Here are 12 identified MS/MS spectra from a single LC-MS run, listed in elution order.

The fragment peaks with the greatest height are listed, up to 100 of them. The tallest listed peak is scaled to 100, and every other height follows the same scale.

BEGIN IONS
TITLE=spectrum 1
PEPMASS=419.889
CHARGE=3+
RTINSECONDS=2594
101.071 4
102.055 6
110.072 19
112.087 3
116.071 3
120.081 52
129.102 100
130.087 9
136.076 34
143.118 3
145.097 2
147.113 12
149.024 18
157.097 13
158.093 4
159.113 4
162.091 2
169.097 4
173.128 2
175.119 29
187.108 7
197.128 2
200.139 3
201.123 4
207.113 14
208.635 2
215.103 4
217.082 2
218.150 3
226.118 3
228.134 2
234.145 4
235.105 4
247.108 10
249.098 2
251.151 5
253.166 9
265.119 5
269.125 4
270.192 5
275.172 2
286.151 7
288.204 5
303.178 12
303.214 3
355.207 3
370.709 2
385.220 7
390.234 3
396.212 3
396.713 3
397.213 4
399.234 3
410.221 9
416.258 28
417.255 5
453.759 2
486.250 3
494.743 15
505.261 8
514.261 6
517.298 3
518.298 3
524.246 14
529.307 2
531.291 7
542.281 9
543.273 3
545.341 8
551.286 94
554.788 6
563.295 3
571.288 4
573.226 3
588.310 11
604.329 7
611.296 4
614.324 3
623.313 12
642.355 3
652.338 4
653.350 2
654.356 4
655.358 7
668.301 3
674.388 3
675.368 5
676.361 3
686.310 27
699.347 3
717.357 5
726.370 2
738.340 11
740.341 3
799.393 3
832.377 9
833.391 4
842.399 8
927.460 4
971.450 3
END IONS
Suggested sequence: GVIRDEGDLQR
Estimated confidence: 0.99
Competing matches: nothing close
Mods: none
Chemical formula: C51H88N18O19
Intensity explained: 46%
Source protein: Meiosis-specific nuclear structural protein 1 (DPMN_028908, A0A9D4LXT1)
Protein positions: 467-477
Order not shown by the fragments: G1-V2
Peak annotations: 101.071 Q immonium; 102.055 E immonium; 112.087 R-NH3 immonium; 129.102 a2; 157.097 b2; 158.093 y1-NH3; 175.119 y1; 208.635 y3^2; 270.192 internal-IR; 286.151 y2-NH3; 303.178 y2; 385.220 internal-IRD; 399.234 y3-NH3; 416.258 y3; 494.743 y8^2; 514.261 y4-NH3; 531.291 y4; 542.281 b10^2; 551.286 y9^2; 571.288 y5-NH3; 588.310 y5; 652.338 b6-H2O; 699.347 y6-H2O; 717.357 y6; 832.377 y7; 842.399 b8; 971.450 y8-NH3

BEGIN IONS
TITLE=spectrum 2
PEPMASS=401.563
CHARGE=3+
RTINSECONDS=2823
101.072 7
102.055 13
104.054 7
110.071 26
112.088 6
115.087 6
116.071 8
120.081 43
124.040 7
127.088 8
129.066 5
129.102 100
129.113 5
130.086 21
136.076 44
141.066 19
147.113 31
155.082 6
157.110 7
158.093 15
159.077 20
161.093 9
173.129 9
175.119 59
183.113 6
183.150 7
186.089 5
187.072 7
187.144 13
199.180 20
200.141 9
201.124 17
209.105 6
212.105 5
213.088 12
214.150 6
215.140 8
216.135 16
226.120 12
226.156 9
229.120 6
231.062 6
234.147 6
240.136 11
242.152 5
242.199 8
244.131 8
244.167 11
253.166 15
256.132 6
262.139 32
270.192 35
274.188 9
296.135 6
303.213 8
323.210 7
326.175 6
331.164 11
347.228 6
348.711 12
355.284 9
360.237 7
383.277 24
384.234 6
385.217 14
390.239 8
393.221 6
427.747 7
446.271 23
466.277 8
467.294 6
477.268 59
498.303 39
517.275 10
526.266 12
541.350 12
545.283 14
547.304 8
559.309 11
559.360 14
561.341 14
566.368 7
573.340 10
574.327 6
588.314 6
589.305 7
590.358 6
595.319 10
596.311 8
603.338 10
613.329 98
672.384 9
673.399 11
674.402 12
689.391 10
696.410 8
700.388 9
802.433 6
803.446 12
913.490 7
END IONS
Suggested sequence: RLIDDLSKDK
Estimated confidence: 0.99
Competing matches: nothing close
Mods: none
Chemical formula: C51H91N15O18
Intensity explained: 37%
Source protein: Intermediate filament protein (DPMN_150080, A0A9D4FH12)
Protein positions: 165-174
Order not shown by the fragments: R1-L2
Peak annotations: 112.088 R-NH3 immonium; 127.088 b2-NH3^2; 129.102 y1-H2O; 129.113 a1; 130.086 y1-NH3; 147.113 y1; 242.199 a2; 244.131 y2-H2O; 253.166 b2-NH3; 262.139 y2; 270.192 b2; 355.284 a3; 383.277 b3; 390.239 y3; 477.268 y4; 498.303 b4; 595.319 b5-H2O; 613.329 b5

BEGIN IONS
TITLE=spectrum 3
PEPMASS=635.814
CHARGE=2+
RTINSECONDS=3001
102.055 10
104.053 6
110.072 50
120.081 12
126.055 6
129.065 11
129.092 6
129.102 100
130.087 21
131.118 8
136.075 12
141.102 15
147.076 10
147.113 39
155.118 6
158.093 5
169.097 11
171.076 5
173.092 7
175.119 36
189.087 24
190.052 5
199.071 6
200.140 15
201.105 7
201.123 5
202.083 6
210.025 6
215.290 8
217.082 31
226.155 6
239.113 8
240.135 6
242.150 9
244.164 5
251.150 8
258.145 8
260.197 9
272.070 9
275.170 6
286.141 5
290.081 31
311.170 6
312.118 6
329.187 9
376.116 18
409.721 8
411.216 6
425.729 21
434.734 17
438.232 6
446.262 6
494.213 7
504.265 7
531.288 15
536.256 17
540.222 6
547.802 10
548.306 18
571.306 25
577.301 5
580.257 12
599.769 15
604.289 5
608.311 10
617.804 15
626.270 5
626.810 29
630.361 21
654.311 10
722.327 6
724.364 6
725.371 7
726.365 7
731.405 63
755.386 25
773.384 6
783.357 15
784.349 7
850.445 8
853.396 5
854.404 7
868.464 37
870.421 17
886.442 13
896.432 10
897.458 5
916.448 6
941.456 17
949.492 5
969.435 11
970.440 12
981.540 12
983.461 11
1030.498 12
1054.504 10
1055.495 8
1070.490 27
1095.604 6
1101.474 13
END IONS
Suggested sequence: EC[+57.0215]IHTVLNER
Estimated confidence: 0.99
Competing matches: nothing close
Mods: carbamidomethylation on C2
Chemical formula: C52H87N17O18S
Intensity explained: 28%
Source protein: Tctex1 domain-containing protein 2 (DPMN_139297, A0A9D4G8W2)
Protein positions: 33-42
Order not shown by the fragments: E1-C2, L7-E9
Peak annotations: 102.055 a1; 110.072 H immonium; 158.093 y1-NH3; 175.119 y1; 272.070 b2-H2O; 290.081 b2; 425.729 y7-H2O^2; 434.734 y7^2; 531.288 y4; 540.222 b4; 626.810 prec-H2O^2; 630.361 y5; 722.327 b6-H2O; 731.405 y6; 850.445 y7-H2O; 868.464 y7; 981.540 y8

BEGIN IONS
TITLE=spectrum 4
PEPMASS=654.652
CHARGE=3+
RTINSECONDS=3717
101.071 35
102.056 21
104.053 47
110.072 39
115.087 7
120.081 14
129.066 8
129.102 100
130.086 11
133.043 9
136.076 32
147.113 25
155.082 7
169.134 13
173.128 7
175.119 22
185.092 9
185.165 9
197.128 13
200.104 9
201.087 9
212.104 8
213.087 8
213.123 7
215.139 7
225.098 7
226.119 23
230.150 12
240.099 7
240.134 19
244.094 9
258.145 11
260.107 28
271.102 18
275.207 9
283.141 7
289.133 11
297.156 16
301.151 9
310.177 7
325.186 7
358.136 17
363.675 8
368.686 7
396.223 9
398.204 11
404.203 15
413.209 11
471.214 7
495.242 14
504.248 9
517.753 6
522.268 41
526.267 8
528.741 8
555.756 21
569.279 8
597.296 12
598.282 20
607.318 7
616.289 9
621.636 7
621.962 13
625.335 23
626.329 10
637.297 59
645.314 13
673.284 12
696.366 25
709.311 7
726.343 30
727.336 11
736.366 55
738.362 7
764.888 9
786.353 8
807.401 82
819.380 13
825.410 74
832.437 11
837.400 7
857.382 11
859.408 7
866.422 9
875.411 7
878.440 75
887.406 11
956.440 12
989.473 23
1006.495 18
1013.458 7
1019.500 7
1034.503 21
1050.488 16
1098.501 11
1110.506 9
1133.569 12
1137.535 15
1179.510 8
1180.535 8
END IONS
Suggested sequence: VPQATQAEMQAAVDSC[+57.0215]KK
Estimated confidence: 0.98
Competing matches: nothing close
Mods: carbamidomethylation on C16
Chemical formula: C80H136N24O29S2
Intensity explained: 59%
Source protein: methylmalonate-semialdehyde dehydrogenase (CoA acylating) (DPMN_094828, A0A9D4L5R8)
Protein positions: 59-76
Order not shown by the fragments: V1-P2, T5-Q6, S15-C16
Peak annotations: 101.071 Q immonium; 102.056 E immonium; 104.053 M immonium; 129.102 y1-H2O; 130.086 y1-NH3; 133.043 C(cam) immonium; 147.113 y1; 169.134 a2; 197.128 b2; 200.104 internal-QA; 201.087 internal-AE; 226.119 internal-PQ; 260.107 internal-MQ; 275.207 y2; 283.141 internal-QAT-H2O; 289.133 internal-C[+57.0215]K; 297.156 internal-PQA; 301.151 internal-QAT; 325.186 b3; 368.686 y6^2; 396.223 b4; 398.204 internal-PQAT; 404.203 y7^2; 495.242 y9-NH3^2; 522.268 y4; 569.279 y10^2; 597.296 internal-PQATQA; 607.318 b6-H2O; 625.335 b6; 637.297 y5; 696.366 b7; 736.366 y6; 807.401 y7; 819.380 y15^2; 825.410 b8; 878.440 y8; 956.440 b9; 989.473 y9-NH3; 1006.495 y9; 1137.535 y10

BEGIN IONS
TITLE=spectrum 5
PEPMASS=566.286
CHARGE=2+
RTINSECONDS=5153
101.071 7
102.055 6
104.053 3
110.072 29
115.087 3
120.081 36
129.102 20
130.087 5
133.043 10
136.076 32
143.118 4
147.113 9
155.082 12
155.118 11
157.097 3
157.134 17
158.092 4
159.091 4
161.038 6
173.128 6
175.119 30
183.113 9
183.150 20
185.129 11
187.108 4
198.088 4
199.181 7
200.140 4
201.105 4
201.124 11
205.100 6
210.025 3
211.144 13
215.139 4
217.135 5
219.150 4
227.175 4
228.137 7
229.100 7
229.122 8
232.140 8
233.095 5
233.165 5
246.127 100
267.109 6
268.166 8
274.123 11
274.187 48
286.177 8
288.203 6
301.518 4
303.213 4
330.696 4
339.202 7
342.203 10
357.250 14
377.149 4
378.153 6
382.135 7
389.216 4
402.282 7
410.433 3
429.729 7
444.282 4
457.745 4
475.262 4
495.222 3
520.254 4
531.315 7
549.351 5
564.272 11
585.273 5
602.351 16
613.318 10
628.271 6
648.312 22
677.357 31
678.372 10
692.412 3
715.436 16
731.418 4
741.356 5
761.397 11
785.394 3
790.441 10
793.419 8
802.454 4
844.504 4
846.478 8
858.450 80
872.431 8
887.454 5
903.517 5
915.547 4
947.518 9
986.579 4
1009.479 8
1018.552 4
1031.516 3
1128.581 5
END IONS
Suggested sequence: C[+57.0215]LPLQMDVR
Estimated confidence: 0.99
Competing matches: nothing close
Mods: carbamidomethylation on C1
Chemical formula: C47H82N14O14S2
Intensity explained: 34%
Source protein: Peroxisomal 2,4-dienoyl-CoA reductase [(3E)-enoyl-CoA-producing] (DPMN_023624, A0A9D4LMM0)
Protein positions: 77-85
Order not shown by the fragments: C1-L2
Peak annotations: 101.071 Q immonium; 104.053 M immonium; 133.043 a1; 158.092 y1-NH3; 175.119 y1; 246.127 a2; 274.123 b2; 274.187 y2; 339.202 internal-PLQ; 389.216 y3; 429.729 y7^2; 520.254 y4; 585.273 internal-PLQMD; 648.312 y5; 761.397 y6; 858.450 y7

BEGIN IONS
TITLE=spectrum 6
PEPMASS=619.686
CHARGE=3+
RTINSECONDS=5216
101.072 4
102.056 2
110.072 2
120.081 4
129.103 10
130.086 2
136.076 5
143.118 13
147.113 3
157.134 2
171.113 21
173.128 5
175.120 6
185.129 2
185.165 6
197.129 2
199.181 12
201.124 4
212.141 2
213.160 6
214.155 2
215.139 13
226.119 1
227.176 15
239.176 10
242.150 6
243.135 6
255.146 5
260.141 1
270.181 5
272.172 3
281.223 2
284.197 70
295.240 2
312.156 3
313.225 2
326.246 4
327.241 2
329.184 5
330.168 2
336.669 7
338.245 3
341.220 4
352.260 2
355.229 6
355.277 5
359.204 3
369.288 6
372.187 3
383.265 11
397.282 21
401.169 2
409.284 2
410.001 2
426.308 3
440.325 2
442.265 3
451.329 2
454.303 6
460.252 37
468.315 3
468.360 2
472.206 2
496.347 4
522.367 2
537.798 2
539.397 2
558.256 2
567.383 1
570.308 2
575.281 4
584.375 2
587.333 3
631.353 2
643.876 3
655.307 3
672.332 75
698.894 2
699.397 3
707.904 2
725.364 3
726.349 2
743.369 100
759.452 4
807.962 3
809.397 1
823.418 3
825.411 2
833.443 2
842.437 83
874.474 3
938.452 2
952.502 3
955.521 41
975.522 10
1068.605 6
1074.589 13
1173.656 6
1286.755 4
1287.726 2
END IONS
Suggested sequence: IESLQLVVTDKTQNLR
Estimated confidence: 0.90
Competing matches: nothing close
Mods: none
Chemical formula: C80H141N23O27
Intensity explained: 12%
Source protein: AAA+ ATPase domain-containing protein (DPMN_057700, A0A9D4C0Q5)
Protein positions: 27-42
Order not shown by the fragments: I1-E2, T12-L15
Peak annotations: 101.072 Q immonium; 102.056 E immonium; 175.120 y1; 215.139 a2; 243.135 b2; 312.156 b3-H2O; 330.168 b3; 537.798 y9^2; 587.333 y10^2; 631.353 y5; 643.876 y11^2; 698.894 y12-H2O^2; 699.397 y12-NH3^2; 707.904 y12^2; 759.452 y6; 807.962 y14^2; 874.474 y7; 975.522 y8; 1074.589 y9; 1173.656 y10; 1286.755 y11
Likely also present: GIILVAPDTSPR, charge 2, m/z 619.86; its peaks: 171.113 b2; 272.172 y2; 284.197 b3; 359.204 y3; 397.282 b4; 460.252 y4; 496.347 b5; 567.383 b6; 575.281 y5; 672.332 y6; 743.369 y7; 842.437 y8; 955.521 y9; 1068.605 y10

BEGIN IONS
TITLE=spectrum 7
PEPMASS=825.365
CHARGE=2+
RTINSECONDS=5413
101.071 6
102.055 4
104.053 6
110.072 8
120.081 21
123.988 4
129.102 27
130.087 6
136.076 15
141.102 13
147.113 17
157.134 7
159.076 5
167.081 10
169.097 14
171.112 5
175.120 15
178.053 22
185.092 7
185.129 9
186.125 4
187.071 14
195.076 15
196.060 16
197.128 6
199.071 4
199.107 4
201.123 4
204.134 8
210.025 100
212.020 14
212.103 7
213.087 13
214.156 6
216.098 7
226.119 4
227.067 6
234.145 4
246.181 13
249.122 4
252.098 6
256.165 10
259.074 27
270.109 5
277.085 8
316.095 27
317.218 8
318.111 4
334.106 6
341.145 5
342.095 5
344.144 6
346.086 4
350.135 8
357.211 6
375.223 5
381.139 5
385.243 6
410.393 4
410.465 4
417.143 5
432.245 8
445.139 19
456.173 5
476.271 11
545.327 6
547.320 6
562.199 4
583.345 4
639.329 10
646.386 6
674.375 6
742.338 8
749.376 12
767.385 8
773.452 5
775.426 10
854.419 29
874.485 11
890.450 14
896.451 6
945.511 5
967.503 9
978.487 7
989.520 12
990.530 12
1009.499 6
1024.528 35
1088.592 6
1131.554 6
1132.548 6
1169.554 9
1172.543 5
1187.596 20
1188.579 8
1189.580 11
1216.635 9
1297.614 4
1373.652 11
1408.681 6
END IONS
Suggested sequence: EM[+15.9949]GEYGLSQYTEVK
Estimated confidence: 0.90
Competing matches: nothing close
Mods: oxidation on M2
Chemical formula: C71H108N16O27S
Intensity explained: 36%
Source protein: Aldehyde dehydrogenase (DPMN_143499, A0A9D4GH85)
Protein positions: 472-485
Order not shown by the fragments: E1-M2
Peak annotations: 101.071 Q immonium; 102.055 a1; 104.053 M immonium; 129.102 y1-H2O; 130.087 y1-NH3; 136.076 Y immonium; 147.113 y1; 213.087 b2-CH4SO; 246.181 y2; 259.074 b2-H2O; 270.109 b3-CH4SO; 277.085 b2; 316.095 b3-H2O; 334.106 b3; 350.135 internal-GEY; 357.211 y3-H2O; 375.223 y3; 445.139 b4-H2O; 476.271 y4; 639.329 y5; 749.376 y6-H2O; 767.385 y6; 854.419 y7; 967.503 y8; 1024.528 y9; 1187.596 y10; 1373.652 y12

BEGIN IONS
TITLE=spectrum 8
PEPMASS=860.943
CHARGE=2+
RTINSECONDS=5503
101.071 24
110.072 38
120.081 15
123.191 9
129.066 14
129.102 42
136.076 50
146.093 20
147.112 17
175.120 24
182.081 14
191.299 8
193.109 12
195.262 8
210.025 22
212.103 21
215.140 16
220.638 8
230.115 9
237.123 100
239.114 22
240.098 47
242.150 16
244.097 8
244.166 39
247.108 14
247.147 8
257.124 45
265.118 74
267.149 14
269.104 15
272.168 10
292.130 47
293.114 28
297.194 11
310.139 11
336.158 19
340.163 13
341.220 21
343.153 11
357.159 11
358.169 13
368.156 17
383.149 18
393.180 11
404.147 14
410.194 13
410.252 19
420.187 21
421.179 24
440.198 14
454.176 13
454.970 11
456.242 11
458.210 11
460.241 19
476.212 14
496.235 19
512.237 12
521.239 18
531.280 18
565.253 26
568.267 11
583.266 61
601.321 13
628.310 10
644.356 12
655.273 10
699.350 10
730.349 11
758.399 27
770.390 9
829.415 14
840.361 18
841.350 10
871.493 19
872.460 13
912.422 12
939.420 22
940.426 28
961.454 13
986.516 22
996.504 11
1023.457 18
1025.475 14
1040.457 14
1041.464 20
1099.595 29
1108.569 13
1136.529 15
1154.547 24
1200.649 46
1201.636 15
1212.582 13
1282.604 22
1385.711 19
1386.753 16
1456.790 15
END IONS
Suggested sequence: TYAGQTLDINIASEPK
Estimated confidence: 0.99
Competing matches: nothing close
Mods: none
Chemical formula: C75H121N19O27
Intensity explained: 40%
Source protein: RRM domain-containing protein (DPMN_173404, A0A9D4IFG8)
Protein positions: 158-173
Order not shown by the fragments: T1-Y2, S13-E14
Peak annotations: 101.071 Q immonium; 129.102 y1-H2O; 136.076 Y immonium; 147.112 y1; 237.123 a2; 244.166 y2; 247.108 b2-H2O; 257.124 internal-AGQ; 265.118 b2; 292.130 internal-YAG; 336.158 b3; 341.220 internal-INI; 393.180 b4; 420.187 internal-YAGQ; 456.242 internal-LDIN; 460.241 y4; 521.239 b5; 531.280 y5; 644.356 y6; 758.399 y7; 871.493 y8; 986.516 y9; 1099.595 y10; 1200.649 y11; 1385.711 y13; 1456.790 y14

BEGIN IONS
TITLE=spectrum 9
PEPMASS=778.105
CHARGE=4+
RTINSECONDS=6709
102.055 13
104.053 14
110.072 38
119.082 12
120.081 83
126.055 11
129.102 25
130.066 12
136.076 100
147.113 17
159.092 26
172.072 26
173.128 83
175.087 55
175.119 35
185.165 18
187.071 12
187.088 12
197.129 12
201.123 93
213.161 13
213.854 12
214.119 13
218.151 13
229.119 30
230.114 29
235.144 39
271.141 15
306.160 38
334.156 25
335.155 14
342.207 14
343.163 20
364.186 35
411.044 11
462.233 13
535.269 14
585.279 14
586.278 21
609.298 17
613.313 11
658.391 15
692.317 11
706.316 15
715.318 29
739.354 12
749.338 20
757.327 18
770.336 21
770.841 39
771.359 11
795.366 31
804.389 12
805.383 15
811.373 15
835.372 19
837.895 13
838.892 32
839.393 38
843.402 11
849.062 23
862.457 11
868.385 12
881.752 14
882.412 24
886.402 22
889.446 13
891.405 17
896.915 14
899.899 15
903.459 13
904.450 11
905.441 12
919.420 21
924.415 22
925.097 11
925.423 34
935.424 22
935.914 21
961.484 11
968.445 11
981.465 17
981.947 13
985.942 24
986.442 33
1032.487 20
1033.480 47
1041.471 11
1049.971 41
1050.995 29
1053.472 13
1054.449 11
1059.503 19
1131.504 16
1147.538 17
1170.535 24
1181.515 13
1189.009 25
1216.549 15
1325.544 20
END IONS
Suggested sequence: SIYVGNVDYGATAEELEQHFHGC[+57.0215]GSVNR
Estimated confidence: 0.99
Competing matches: nothing close
Mods: carbamidomethylation on C23
Chemical formula: C133H197N39O46S
Intensity explained: 36%
Source protein: RRM domain-containing protein (DPMN_173751, A0A9D4IHX4)
Protein positions: 108-135
Order not shown by the fragments: S1-I2, V4-V7, G10-A11, E15-Q18, H19-F20, C23-N27
Peak annotations: 102.055 E immonium; 110.072 H immonium; 120.081 F immonium; 136.076 Y immonium; 173.128 a2; 175.119 y1; 201.123 b2; 230.114 internal-GAT; 271.141 internal-VGN; 364.186 b3; 692.317 y6; 749.338 y7; 835.372 y14^2; 868.385 y8-H2O; 886.402 y8; 899.899 y15^2; 935.424 y16^2; 985.942 y17^2; 986.442 y17^2 iso1; 1041.471 y19-NH3^2; 1049.971 y19^2; 1131.504 y20^2; 1170.535 y10; 1189.009 y21^2

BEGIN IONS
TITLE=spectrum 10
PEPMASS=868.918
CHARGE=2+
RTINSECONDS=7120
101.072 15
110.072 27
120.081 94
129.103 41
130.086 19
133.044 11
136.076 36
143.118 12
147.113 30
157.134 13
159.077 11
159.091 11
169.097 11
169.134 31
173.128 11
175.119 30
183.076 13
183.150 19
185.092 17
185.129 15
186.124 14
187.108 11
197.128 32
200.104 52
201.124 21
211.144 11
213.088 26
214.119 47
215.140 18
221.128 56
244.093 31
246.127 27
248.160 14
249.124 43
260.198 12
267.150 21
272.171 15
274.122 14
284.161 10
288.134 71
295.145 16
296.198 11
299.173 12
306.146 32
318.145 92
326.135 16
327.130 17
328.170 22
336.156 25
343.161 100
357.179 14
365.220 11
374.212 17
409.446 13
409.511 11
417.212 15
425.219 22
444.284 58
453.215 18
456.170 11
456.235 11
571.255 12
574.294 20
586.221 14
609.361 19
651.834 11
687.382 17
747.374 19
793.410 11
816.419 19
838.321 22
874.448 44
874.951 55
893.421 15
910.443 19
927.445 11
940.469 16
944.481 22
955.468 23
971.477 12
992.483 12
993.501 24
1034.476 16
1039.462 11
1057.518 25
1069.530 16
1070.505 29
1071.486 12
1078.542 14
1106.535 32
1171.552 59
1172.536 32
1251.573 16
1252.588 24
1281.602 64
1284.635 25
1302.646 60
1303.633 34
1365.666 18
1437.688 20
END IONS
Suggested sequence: VNELPDEFSFDPVTK
Estimated confidence: 0.99
Competing matches: nothing close
Mods: none
Chemical formula: C79H117N17O27
Intensity explained: 22%
Order not shown by the fragments: V1-N2, P5-D6, S9-D11, P12-V13
Peak annotations: 120.081 F immonium; 129.103 y1-H2O; 130.086 y1-NH3; 147.113 y1; 186.124 a2; 214.119 b2; 248.160 y2; 326.135 b3-NH3; 343.161 b3; 357.179 internal-NEL; 444.284 y4; 793.410 y7; 940.469 y8; 1069.530 y9; 1281.602 y11

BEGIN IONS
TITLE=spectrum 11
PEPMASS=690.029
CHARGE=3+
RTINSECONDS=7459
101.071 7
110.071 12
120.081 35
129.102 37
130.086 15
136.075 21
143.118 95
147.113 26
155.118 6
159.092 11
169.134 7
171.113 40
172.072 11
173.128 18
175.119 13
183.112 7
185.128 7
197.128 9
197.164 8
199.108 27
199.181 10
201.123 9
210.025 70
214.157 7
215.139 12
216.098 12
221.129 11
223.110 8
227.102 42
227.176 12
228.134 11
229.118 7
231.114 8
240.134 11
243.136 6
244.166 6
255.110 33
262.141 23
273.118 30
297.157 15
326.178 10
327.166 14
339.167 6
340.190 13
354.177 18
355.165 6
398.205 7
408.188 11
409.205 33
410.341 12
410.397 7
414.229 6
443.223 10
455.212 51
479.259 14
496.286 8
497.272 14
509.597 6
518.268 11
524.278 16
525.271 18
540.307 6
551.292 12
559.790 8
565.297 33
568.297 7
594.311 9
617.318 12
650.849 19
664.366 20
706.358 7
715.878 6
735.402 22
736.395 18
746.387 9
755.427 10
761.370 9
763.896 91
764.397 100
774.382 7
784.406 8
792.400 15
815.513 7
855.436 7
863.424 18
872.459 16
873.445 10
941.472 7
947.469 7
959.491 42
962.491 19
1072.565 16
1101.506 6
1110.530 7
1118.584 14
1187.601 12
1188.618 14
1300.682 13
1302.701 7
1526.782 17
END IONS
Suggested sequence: GLGNTVPELDISHAVGVFDK
Estimated confidence: 0.99
Competing matches: nothing close
Mods: none
Chemical formula: C92H146N24O30
Intensity explained: 54%
Source protein: Isochorismatase domain-containing protein 1 (DPMN_010439, A0A9D4MYS7)
Protein positions: 63-82
Order not shown by the fragments: G1-L2, N4-T5, P7-E8, G16-V17
Peak annotations: 110.071 H immonium; 120.081 F immonium; 129.102 y1-H2O; 130.086 y1-NH3; 143.118 a2; 147.113 y1; 171.113 b2; 228.134 b3; 255.110 internal-GNT-H2O; 262.141 y2; 273.118 internal-GNT; 409.205 y3; 443.223 b5; 455.212 internal-PELD; 524.278 b6-H2O; 525.271 b6-NH3; 565.297 y5; 568.297 internal-PELDI; 594.311 y11^2; 650.849 y12^2; 664.366 y6; 706.358 y13-H2O^2; 735.402 y7; 763.896 y14^2; 764.397 y14^2 iso1; 855.436 y8-NH3; 872.459 y8; 941.472 y9-H2O; 959.491 y9; 1072.565 y10; 1187.601 y11; 1300.682 y12; 1526.782 y14

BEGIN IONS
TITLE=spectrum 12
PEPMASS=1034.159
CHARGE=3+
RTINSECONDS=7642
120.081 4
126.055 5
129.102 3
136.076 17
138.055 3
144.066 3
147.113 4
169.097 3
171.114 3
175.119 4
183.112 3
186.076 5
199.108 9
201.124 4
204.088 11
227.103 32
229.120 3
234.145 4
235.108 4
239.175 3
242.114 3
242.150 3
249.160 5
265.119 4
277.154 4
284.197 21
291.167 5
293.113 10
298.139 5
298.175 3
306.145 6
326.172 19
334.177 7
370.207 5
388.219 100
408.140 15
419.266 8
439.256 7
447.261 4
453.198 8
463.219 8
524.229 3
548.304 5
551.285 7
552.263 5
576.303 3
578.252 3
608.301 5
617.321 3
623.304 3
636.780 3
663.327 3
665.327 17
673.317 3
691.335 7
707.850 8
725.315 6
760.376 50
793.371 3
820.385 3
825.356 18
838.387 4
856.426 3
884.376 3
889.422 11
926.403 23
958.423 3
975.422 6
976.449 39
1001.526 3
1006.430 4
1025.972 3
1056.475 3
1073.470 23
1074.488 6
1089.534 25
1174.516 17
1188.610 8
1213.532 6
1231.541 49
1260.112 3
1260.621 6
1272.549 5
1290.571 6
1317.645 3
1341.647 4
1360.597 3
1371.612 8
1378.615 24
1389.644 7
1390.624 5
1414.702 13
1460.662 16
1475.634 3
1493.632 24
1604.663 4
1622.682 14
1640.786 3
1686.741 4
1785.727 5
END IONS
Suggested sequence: EVDFFAEHVDTVAPEPEVISEPMTAGQR
Estimated confidence: 0.99
Competing matches: nothing close
Mods: none
Chemical formula: C136H206N34O47S
Intensity explained: 32%
Source protein: Arf-GAP domain-containing protein (DPMN_051892, A0A9D4CK80)
Protein positions: 148-175
Order not shown by the fragments: E1-V2, D3-H8, D10-T11, P14-E15, M23-Q27
Peak annotations: 120.081 F immonium; 175.119 y1; 201.124 a2; 229.120 b2; 298.139 internal-APE; 326.172 internal-PEV; 439.256 internal-PEVI; 453.198 internal-PEPE; 552.263 internal-PEPEV; 636.780 b11-H2O^2; 663.327 y6; 707.850 y13^2; 760.376 y7; 856.426 y16^2; 889.422 y8; 958.423 y9-H2O; 975.422 b8; 976.449 y9; 1056.475 b9-H2O; 1074.488 b9; 1089.534 y10; 1188.610 y11; 1272.549 b11-H2O; 1290.571 b11; 1317.645 y12; 1371.612 b12-H2O; 1389.644 b12; 1390.624 b26-H2O^2; 1414.702 y13; 1460.662 b13; 1640.786 y15; 1686.741 b15

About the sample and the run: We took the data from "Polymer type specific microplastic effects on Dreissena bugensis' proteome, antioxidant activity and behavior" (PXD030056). Species sampled: Dreissena rostriformis bugensis. Experimental condition: material: digestive gland. For digestion, trypsin was used. Spectra were acquired on Q Exactive HF-X.